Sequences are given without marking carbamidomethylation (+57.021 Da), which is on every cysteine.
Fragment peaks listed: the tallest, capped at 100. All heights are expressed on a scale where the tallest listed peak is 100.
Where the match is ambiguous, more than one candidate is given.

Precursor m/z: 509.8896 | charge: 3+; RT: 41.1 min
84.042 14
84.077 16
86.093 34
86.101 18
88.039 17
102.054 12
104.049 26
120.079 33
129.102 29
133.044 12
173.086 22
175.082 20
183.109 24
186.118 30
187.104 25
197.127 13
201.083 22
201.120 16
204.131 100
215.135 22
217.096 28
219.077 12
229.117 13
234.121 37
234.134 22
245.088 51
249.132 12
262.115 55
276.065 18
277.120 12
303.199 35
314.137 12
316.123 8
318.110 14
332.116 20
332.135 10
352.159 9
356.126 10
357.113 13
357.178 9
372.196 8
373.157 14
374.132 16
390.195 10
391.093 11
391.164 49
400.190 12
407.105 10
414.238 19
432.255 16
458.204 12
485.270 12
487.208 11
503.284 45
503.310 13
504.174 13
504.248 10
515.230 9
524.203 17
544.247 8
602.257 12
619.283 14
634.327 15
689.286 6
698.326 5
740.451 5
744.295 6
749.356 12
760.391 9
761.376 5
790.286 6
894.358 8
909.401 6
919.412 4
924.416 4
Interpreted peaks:
204.131  y2
303.199  y3
432.255  y4
503.284  y5
634.327  y6
749.356  y7
909.401  y8
262.115  b2
391.164  b3
504.248  b4
619.283  b5
894.358  b7
129.102  y1-H2O
187.104  y2-NH3
414.238  y4-H2O
485.270  y5-H2O
504.174  y9-NH3 2+
698.326  y12-H2O 2+
245.088  b2-NH3
373.157  b3-H2O
374.132  b3-NH3
487.208  b4-NH3
602.257  b5-NH3
234.121  a2
229.117  internal LD
276.065  internal DC
277.120  internal FE
318.110  internal DMA
332.135  internal MAE
357.178  internal AEVG
391.093  internal DCD
407.105  internal CDM
88.039  D immonium
102.054  E immonium
120.079  F immonium
133.044  C(cam) immonium
Peptide matches:
1. NFELDCDMAEVGK (99%)
PTMs: only the fixed ones
Theoretical neutral mass: 1526.6381 Da
Bonds covered: 10 of 12
Source protein: ATP synthase subunit alpha (atpA, P55987)
Residues: 19-31
Organism: Helicobacter pylori
Neutral mass: 1526.647 Da

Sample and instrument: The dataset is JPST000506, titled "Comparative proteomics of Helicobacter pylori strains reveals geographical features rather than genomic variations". Conditions of this sample: organism: Helicobacter pylori. Enzyme used for proteolysis: trypsin.